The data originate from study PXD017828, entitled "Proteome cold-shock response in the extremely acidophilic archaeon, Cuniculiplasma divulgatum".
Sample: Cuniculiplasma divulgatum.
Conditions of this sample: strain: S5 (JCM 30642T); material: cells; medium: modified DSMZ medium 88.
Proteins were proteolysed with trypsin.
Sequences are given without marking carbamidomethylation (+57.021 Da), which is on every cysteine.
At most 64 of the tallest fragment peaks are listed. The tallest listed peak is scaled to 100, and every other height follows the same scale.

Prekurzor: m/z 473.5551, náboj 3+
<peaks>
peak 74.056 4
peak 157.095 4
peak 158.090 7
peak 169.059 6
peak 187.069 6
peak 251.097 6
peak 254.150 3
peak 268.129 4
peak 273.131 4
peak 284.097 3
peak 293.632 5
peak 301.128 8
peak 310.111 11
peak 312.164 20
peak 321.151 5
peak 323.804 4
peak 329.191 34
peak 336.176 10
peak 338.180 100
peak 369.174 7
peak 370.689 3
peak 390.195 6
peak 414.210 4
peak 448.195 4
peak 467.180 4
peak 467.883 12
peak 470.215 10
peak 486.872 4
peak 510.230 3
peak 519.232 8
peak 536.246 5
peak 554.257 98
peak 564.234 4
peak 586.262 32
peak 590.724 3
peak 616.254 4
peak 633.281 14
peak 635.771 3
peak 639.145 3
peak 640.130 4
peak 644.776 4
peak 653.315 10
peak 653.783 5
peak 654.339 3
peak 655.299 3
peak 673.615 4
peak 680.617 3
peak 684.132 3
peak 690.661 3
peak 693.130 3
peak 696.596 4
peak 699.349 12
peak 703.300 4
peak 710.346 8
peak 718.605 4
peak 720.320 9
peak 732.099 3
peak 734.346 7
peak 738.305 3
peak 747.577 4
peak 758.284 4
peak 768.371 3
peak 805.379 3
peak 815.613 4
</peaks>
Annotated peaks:
mz,ion
390.195,y3 +NEK
519.232,y4 +E
633.281,y5 +N
720.320,y6 +S
414.210,b3 +IYH
586.262,b5 +GD
293.632,b5++
699.349,b6 +L
616.254,y5-NH3
703.300,y6-NH3
644.776,y11-NH3++
768.371,b7-H2O
467.883,parent-NH3+++
Suggested sequence: IYHGDLSNENEK
Probability correct: 99%
Modified residues: none
Mass error: -2.7 ppm
Share of listed intensity explained: 20%
Bonds covered: 6 of 11
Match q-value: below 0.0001